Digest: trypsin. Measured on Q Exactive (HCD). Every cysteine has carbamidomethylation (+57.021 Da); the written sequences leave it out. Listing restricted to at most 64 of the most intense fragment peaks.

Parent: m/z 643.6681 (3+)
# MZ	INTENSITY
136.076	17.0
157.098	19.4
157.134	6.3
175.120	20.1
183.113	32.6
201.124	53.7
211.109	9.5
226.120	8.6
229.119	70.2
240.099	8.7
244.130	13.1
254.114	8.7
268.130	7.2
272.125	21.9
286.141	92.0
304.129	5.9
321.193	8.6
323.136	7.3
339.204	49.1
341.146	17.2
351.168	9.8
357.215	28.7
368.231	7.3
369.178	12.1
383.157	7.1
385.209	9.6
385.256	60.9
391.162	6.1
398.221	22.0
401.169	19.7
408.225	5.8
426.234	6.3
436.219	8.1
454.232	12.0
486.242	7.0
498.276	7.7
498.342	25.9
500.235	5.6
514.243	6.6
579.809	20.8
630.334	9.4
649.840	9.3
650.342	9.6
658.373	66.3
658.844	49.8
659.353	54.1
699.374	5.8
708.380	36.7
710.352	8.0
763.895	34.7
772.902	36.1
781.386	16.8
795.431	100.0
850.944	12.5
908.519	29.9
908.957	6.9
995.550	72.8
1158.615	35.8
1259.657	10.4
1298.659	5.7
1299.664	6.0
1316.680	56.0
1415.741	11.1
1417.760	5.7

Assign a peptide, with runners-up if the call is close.
LDGVEVGTYSLHCLPLR (confidence 99%)

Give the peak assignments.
{"imm Y": 136.076, "internal GV": 157.098, "y1": 175.120, "a2": 201.124, "b2-H2O": 211.109, "b2": 229.119, "b3-H2O": 268.130, "internal DGV": 272.125, "b3": 286.141, "a4": 357.215, "y3-NH3": 368.231, "b4": 385.209, "y3": 385.256, "y6^2": 398.221, "internal DGVE": 401.169, "y8^2": 498.276, "y4": 498.342, "y9^2": 579.809, "y10^2": 630.334, "y11-H2O^2": 649.840, "y11-H2O^2 13C": 650.342, "y5": 658.373, "y11^2": 658.844, "y12-H2O^2": 699.374, "y12^2": 708.380, "y13-H2O^2": 763.895, "y13^2": 772.902, "y6": 795.431, "y15^2": 850.944, "y7": 908.519, "y8": 995.550, "y9": 1158.615, "y10": 1259.657, "y11-H2O": 1298.659, "y11-NH3": 1299.664, "y11": 1316.680, "y12": 1415.741}